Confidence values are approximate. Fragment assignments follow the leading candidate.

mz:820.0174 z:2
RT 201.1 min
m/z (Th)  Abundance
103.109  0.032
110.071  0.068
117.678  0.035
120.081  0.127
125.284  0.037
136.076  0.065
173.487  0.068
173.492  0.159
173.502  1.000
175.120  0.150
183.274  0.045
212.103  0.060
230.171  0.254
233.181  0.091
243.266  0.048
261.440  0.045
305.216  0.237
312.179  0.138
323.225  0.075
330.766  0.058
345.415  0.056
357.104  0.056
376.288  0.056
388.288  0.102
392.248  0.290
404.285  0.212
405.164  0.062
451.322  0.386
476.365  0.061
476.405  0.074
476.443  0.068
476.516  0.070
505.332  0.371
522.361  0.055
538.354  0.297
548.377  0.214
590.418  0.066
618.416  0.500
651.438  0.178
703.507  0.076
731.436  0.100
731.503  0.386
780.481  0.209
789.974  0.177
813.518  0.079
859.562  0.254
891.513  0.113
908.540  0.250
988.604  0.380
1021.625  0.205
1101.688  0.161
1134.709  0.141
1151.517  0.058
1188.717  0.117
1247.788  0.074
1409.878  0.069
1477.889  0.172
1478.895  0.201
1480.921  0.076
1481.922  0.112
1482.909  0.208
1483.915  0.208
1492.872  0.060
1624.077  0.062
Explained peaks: y1 (451.322), y2 (538.354), y3 (651.438), y4 (780.481), y5 (908.540), y6 (1021.625), y7 (1134.709), y8 (1247.788), b1 (392.248), b2 (505.332), b3 (618.416), b4 (731.503), b5 (859.562), b6 (988.604), b7 (1101.688), b8 (1188.717), y5-NH3 (891.513), a3 (590.418), a4 (703.507), intact tag (305.216)
Leading candidate: [TMTpro]-SLLIQELSK[TMTpro]
ID confidence: confident, 99%
Also possible: none found
Elemental formula: C62[13C]14H133N13[15N]4O21 | Monoisotopic mass: 1638.0213 Da | Error: -0.6 ppm | Share of listed intensity explained: 47% | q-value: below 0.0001 | Organism: Mus musculus | Observed mass: 1638.020 Da | Residues the ladder does not order: none

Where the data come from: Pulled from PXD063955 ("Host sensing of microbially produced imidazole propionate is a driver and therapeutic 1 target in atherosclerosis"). Sample from Mus musculus. Protein cleavage by trypsin. Acquisition: HCD on Orbitrap Fusion.